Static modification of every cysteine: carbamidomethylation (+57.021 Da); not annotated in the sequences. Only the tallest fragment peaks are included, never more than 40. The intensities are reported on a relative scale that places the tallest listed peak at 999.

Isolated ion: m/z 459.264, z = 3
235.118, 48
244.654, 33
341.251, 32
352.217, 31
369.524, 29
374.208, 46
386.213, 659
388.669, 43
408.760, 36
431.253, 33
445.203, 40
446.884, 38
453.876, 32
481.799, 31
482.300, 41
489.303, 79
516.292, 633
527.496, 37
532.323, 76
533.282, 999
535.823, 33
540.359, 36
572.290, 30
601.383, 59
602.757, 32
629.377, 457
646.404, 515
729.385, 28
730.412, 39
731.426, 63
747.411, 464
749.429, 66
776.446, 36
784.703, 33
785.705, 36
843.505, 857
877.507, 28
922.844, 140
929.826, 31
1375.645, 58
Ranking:
* PHAPLIK[+86.0368]FPNR, probability 0.90
Modifications: hydroxyisobutyrylation on K7
Chemical formula: C65H102N18O15
Calculated monoisotopic mass: 1374.7772 Da
Bonds covered: 6 of 10
Matched peaks: 235.118 -> b2, 374.208 -> y5²⁺, 386.213 -> y3, 516.292 -> b5, 533.282 -> y4, 535.823 -> y8²⁺, 601.383 -> a6, 629.377 -> b6, 747.411 -> y5, 843.505 -> b7

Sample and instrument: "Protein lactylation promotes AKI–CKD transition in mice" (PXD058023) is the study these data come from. organism=Mus musculus. Sample details: material: kidney. Digested with trypsin. The measurements were made on timsTOF Pro. Fragment peaks have been charge-reduced to 1+ wherever their charge could be determined.